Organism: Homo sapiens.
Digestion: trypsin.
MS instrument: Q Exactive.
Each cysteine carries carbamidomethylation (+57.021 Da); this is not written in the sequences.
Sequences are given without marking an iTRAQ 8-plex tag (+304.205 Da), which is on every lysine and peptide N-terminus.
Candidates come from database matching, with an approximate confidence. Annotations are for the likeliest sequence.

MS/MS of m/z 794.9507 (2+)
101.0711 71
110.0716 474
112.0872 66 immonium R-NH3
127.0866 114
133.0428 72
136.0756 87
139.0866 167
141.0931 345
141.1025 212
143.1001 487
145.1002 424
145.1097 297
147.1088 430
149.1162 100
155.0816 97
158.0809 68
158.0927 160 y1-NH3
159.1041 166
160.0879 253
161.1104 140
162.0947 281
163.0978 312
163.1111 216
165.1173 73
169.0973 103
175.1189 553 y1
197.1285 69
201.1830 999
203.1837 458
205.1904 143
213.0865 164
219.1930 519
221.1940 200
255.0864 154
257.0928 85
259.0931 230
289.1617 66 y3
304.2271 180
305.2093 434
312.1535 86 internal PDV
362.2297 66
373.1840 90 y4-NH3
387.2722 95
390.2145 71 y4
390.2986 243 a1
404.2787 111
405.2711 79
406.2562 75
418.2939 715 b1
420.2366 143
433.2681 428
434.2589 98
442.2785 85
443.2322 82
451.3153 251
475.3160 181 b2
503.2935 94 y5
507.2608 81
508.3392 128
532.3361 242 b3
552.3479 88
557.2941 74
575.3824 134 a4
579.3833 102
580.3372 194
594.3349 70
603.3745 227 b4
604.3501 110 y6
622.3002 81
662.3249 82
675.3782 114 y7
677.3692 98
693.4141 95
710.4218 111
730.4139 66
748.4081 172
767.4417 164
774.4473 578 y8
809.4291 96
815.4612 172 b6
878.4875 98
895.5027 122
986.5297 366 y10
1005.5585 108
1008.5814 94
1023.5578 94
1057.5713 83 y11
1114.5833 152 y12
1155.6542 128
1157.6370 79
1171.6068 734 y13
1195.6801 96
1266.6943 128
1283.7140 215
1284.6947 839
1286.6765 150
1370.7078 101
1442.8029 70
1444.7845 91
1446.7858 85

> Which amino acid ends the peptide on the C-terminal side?
Arginine (R)

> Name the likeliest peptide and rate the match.
IGGAPDVATLTGGR
Posterior probability: 0.99
Next best: none

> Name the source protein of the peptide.
Basement membrane-specific heparan sulfate proteoglycan core protein (HSPG2, P98160), residues 4334 to 4347.

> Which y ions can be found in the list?
y1, y3, y4, y5, y6, y7, y8, y10, y11, y12 and y13.

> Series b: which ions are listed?
b1, b2, b3, b4 and b6.

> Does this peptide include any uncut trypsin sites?
Zero.